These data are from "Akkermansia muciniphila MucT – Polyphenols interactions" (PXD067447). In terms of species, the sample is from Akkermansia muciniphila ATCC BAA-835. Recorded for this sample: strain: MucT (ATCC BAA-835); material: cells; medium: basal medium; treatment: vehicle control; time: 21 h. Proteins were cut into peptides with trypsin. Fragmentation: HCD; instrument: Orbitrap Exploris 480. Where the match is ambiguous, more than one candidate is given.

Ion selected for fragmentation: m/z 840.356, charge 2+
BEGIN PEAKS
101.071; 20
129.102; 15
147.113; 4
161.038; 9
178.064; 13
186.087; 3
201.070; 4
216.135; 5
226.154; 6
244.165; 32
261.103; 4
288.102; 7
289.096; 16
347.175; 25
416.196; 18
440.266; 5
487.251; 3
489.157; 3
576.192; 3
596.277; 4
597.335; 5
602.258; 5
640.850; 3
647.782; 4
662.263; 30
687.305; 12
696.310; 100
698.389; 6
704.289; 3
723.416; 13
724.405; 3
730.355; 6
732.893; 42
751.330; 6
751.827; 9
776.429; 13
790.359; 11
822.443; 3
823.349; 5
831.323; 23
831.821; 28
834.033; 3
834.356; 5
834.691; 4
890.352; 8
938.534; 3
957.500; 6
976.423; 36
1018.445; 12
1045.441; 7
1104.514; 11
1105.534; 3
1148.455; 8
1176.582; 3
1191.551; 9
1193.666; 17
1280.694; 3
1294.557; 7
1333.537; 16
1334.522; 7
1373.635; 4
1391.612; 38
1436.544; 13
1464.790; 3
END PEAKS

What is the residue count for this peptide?
16 residues.

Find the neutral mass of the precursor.
That works out to 1678.697 Da: (m/z − 1.00728) × 2.

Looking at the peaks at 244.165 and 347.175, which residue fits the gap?
That is a gap of 103.010, so it matches cysteine (C) (residue mass 103.009).

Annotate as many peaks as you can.
147.113 is y1+ +K, 244.165 is y2+ +P, 347.175 is y3+ +C, 662.263 is y6+ +PCD, 790.359 is y7+ +K, 976.423 is y9+ +GE, 1104.514 is y10+ +K, 1191.551 is y11+ +S, 596.277 is y11++, 1294.557 is y12+ +C, 647.782 is y12++, 1391.612 is y13+ +P, 696.310 is y13++, 161.038 is b2+ +CG, 289.096 is b3+ +Q, 489.157 is b5+ +PC, 576.192 is b6+ +S, 704.289 is b7+ +K, 890.352 is b9+ +GE, 1018.445 is b10+ +K, 1333.537 is b13+ +PCD, 1436.544 is b14+ +C, 129.102 is y1-H2O+, 226.154 is y2-H2O+, 687.305 is y13-H2O++, 751.330 is y14-H2O++, 751.827 is y14-NH3++, 261.103 is a3+, 186.087 is int GQ, 201.070 is int PC, 288.102 is int PCS, 416.196 is int PCSK, 602.258 is int PCSKGE, 101.071 is Imm-Q

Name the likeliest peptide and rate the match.
CGQPCSKGEKPCDCPK (prob. 99%)
Looks chimeric with: KSPSSPASSKPVSPPAR [z=2] - 216.135 is b2+, 487.251 is b5+, 723.416 is y7+, 957.500 is b10+, 1193.666 is y12+, 1280.694 is y13+, 1464.790 is y15+